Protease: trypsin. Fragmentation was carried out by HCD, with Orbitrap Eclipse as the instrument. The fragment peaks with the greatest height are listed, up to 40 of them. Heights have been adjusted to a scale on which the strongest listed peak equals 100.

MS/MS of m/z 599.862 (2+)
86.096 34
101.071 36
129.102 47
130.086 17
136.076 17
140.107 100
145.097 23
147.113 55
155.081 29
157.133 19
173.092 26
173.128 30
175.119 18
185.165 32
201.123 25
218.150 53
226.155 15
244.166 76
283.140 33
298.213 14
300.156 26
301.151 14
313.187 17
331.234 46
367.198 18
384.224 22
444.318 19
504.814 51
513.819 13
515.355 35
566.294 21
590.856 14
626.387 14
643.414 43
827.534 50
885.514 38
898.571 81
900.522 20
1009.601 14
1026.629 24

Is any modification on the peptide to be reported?
Yes, propionylation on K5.

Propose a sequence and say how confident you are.
ATQAK(prop)QALLAK (90%)

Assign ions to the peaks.
147.113 y_1+
218.150 y_2+
331.234 y_3+
444.318 y_4+
515.355 y_5+
643.414 y_6+
827.534 y_7+
898.571 y_8+
1026.629 y_9+
513.819 y_9++
173.092 b_2+
301.151 b_3+
129.102 y_1-H2O+
130.086 y_1-NH3+
201.123 y_2-NH3+
626.387 y_6-NH3+
1009.601 y_9-NH3+
155.081 b_2-H2O+
283.140 b_3-H2O+
145.097 a_2+
590.856 parent-H2O++
298.213 internal ALL
313.187 internal K(prop)Q
384.224 internal QAK(prop)
86.096 immonium L/I
101.071 immonium Q